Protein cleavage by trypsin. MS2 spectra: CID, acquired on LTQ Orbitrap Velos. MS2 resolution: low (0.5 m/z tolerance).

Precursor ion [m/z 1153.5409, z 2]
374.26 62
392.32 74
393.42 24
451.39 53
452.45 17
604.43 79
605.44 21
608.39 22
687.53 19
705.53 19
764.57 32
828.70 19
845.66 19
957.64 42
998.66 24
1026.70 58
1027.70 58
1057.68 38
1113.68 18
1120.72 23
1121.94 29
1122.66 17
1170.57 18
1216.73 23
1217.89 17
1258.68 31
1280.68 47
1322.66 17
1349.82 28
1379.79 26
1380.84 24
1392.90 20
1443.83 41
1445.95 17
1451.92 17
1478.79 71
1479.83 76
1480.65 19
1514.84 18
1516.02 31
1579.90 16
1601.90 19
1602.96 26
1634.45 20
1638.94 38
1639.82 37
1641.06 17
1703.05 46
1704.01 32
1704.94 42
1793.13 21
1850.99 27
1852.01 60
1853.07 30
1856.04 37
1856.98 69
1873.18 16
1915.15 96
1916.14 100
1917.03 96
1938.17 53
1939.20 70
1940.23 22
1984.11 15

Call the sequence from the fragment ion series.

Neutral precursor mass: 2305.067 Da, from m/z 1153.5409 at charge 2+.

In the y series, reading runs from the C-terminus and begins at water plus a proton (19.018):
y1 451.39: +432.37 = K(+304.21)
y ion 828.70: +377.31 = a gap (residues unknown)
y ion 957.64: +128.94 = E
y ion 1120.72: +163.08 = Y
y ion 1280.68: +159.96 = C(+57.02)
y ion 1443.83: +163.15 = Y
y ion 1514.84: +71.01 = A
y ion 1601.90: +87.06 = S
y ion 1703.05: +101.15 = T
y ion 1915.15: +212.10 = a gap, perhaps D + P, or L/I + V
From the last y ion up to MH+: 390.92 = S with the terminal +304.21

Here is the b series, read from the N-terminus and starting from a proton (1.007):
b1 392.32: +391.31 = S with the terminal +304.21
b3 604.43: +212.11 = a gap, perhaps D + P, or L/I + V
b4 705.53: +101.10 = T
b ion 1026.70: +321.17 = a gap (residues unknown)
b ion 1349.82: +323.12 = a gap, perhaps C(+57.02) + Y, or H + W
b ion 1478.79: +128.97 = E
b ion 1579.90: +101.11 = T
b ion 1856.04: +276.14 = a gap, perhaps E + F, or E + M(+15.99), or L/I + Y
From the last b ion up to MH+ less water: 432.02 = K(+304.21)

The steps fix (itraq8)-S(212.11 Da)TSAYC(cam)YET(276.14 Da)K(itraq8), where a mass stands for residues that they leave open.

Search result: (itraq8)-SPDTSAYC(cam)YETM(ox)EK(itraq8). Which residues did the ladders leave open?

PD accounts for the 212.11 gap (calc. 212.080).
M(ox)E accounts for the 276.14 gap (calc. 276.078).
Whole peptide: calculated 2305.070 Da, measured 2305.067.

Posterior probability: 99%
Fragment matches: b_1 at 392.32; b_1 isotope at 393.42; y_1 at 451.39; y_1 isotope at 452.45; b_3 at 604.43; b_3 isotope at 605.44; b_4-H2O at 687.53; b_4 at 705.53; a_5 at 764.57; y_4 at 828.70; b_6-H2O at 845.66; y_5 at 957.64; a_7 at 998.66; b_7 at 1026.70; y_6 at 1120.72; y_7 at 1280.68; b_9 at 1349.82; y_8 at 1443.83; b_10 at 1478.79; b_10 isotope at 1479.83; y_9 at 1514.84; b_11 at 1579.90; y_10 at 1601.90; y_11 at 1703.05; y_11 isotope at 1704.01; b_13 at 1856.04; y_13 at 1915.15; y_13 isotope at 1916.14